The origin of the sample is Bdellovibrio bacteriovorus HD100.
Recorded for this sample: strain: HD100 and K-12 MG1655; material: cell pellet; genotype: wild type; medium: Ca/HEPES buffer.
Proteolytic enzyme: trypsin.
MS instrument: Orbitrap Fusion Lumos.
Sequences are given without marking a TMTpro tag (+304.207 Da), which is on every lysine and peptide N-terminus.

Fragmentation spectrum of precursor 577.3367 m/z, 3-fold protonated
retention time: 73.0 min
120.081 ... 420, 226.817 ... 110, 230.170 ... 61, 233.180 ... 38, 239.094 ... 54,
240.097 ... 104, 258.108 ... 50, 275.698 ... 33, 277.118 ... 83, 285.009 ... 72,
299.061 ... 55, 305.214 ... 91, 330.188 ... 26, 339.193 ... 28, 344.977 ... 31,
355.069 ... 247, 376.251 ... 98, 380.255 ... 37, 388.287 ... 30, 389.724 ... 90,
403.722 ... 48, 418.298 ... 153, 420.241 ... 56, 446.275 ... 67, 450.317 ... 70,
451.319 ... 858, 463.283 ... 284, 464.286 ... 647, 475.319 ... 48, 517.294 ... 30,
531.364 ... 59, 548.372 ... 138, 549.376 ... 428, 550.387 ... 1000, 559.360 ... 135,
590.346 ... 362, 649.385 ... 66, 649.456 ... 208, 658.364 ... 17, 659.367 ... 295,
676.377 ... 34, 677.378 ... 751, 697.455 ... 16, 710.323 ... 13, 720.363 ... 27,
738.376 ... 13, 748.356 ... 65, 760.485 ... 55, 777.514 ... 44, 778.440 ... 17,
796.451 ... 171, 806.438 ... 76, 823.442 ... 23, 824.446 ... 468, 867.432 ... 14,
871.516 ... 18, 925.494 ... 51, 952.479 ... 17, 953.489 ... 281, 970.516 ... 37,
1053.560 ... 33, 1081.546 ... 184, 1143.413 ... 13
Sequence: LGDSFEQVVK (prob. 0.99)
Modifications: only the fixed ones | Elemental formula: C66[13C]14H130N14[15N]4O23 | Calculated monoisotopic mass: 1728.9907 Da | Backbone bonds with an ion: 9 of 9 | Protein match: Polysialic acid capsule expression protein (kpsF, Q6MPN9) | Residues: 26-35 | Protein's organism: Bdellovibrio bacteriovorus
What each peak is:
120.081 ... 420 F immonium, 226.817 ... 110 none, 230.170 ... 61 none, 233.180 ... 38 none, 239.094 ... 54 none,
240.097 ... 104 int EQ-H2O, 258.108 ... 50 int EQ, 275.698 ... 33 y(2)(2+), 277.118 ... 83 int FE, 285.009 ... 72 none,
299.061 ... 55 none, 305.214 ... 91 cleaved tag, 330.188 ... 26 none, 339.193 ... 28 none, 344.977 ... 31 none,
355.069 ... 247 none, 376.251 ... 98 none, 380.255 ... 37 none, 388.287 ... 30 none, 389.724 ... 90 none,
403.722 ... 48 none, 418.298 ... 153 b(1), 420.241 ... 56 none, 446.275 ... 67 none, 450.317 ... 70 none,
451.319 ... 858 y(1), 463.283 ... 284 none, 464.286 ... 647 none, 475.319 ... 48 b(2), 517.294 ... 30 none,
531.364 ... 59 none, 548.372 ... 138 none, 549.376 ... 428 none, 550.387 ... 1000 y(2), 559.360 ... 135 none,
590.346 ... 362 b(3), 649.385 ... 66 a(4), 649.456 ... 208 y(3), 658.364 ... 17 none, 659.367 ... 295 b(4)-H2O,
676.377 ... 34 none, 677.378 ... 751 b(4), 697.455 ... 16 none, 710.323 ... 13 none, 720.363 ... 27 none,
738.376 ... 13 none, 748.356 ... 65 none, 760.485 ... 55 y(4)-NH3, 777.514 ... 44 y(4), 778.440 ... 17 none,
796.451 ... 171 a(5), 806.438 ... 76 b(5)-H2O, 823.442 ... 23 none, 824.446 ... 468 b(5), 867.432 ... 14 none,
871.516 ... 18 none, 925.494 ... 51 a(6), 952.479 ... 17 none, 953.489 ... 281 b(6), 970.516 ... 37 none,
1053.560 ... 33 none, 1081.546 ... 184 b(7), 1143.413 ... 13 none